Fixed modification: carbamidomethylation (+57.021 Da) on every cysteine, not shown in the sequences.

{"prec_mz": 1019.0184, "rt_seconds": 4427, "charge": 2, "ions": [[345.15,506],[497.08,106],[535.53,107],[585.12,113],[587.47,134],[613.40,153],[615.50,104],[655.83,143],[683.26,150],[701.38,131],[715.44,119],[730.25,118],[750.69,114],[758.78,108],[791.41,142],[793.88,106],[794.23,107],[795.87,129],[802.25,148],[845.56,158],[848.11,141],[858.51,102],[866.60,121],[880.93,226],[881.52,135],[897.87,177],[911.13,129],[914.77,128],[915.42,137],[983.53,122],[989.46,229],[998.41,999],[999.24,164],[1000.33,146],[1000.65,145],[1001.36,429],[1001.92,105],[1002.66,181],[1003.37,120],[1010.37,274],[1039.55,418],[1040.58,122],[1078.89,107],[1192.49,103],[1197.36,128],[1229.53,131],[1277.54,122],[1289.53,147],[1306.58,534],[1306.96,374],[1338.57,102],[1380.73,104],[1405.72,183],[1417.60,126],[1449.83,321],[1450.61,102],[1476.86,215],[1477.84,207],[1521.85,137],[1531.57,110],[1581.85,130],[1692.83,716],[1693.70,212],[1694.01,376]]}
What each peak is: y3 (345.15), y7 (701.38), y10 (998.41), y12 (1192.49), y13 (1306.58), y14 (1405.72), y15 (1476.86), y18(2+) (880.93), b8 (845.56), b10 (1039.55), b14 (1449.83), b17 (1692.83), y13-NH3 (1289.53), b6-NH3 (615.50), precursor-H2O(2+) (1010.37), y10+i (999.24), b10+i (1040.58), y15+i (1477.84), b17+i (1693.70)
Putative peptide: YLGNLAVNGHPAELGADPTK [almost certain]
Modified residues: none | Formula: C90H141N25O29 | Calculated monoisotopic mass: 2036.0327 Da | Matched intensity: 47% | Bonds covered: 9 of 19 | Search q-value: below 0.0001 | Protein: pyruvate carboxylase (AB1Y20_022075, A0AB34JG84) | Residues: 550-569 | Order taken from the database: Y1-L2, G3-L5, G9-H10, P11-E13, G15-D17, P18-K20

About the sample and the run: Sample species: Prymnesium parvum. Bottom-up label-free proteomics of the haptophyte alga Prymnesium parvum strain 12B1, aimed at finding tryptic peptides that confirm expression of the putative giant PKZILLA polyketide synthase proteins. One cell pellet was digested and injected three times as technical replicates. Recorded for this sample: strain: 12B1; material: lyophilized cell pellet; extract: tryptic peptides (urea/SDS lysate). Cleavage enzyme: trypsin. Peptides were fragmented with CID and the spectra were recorded on Orbitrap Fusion. MS2 resolution: low (0.5 m/z tolerance).